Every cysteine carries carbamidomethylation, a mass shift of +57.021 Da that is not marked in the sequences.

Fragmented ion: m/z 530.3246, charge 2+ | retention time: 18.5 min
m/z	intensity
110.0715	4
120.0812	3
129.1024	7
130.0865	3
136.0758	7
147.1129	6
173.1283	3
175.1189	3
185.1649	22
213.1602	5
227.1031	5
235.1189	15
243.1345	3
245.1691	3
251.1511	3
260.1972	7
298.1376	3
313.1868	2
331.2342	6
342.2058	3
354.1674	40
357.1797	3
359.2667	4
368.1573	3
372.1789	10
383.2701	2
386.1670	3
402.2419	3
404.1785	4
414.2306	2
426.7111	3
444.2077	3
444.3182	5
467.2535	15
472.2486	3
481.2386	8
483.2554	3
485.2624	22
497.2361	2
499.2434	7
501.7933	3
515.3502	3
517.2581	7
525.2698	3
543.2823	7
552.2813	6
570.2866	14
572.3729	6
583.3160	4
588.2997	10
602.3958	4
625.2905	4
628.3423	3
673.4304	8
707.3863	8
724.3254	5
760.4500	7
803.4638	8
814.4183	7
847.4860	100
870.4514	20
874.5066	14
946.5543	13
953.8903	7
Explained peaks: 147.1129 = y1 +K, 260.1972 = y2 +L, 331.2342 = y3 +A, 444.3182 = y4 +L, 515.3502 = y5 +A, 572.3729 = y6 +G, 673.4304 = y7 +T, 760.4500 = y8 +S, 847.4860 = y9 +S, 946.5543 = y10 +V, 213.1602 = b2 +IV, 129.1024 = y1-H2O, 130.0865 = y1-NH3, 185.1649 = a2, 313.1868 = internal GALA
Peptide matches:
* IVSSTGALALK	99%
Modified residues: none
Elemental formula: C47H86N12O15
Theoretical neutral mass: 1058.6336 Da
Share of listed intensity explained: 38%
Cleavages seen: 10 of 10

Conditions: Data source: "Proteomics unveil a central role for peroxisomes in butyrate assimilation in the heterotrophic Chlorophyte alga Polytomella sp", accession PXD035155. Species: Polytomella sp. SAG 198.80. Experimental condition: strain: SAG 198.80; material: cells; medium: HBP medium with butyrate (1 gC/L); time: exponential growth phase. Proteolytic enzyme: trypsin. The spectra were recorded on Q Exactive HF.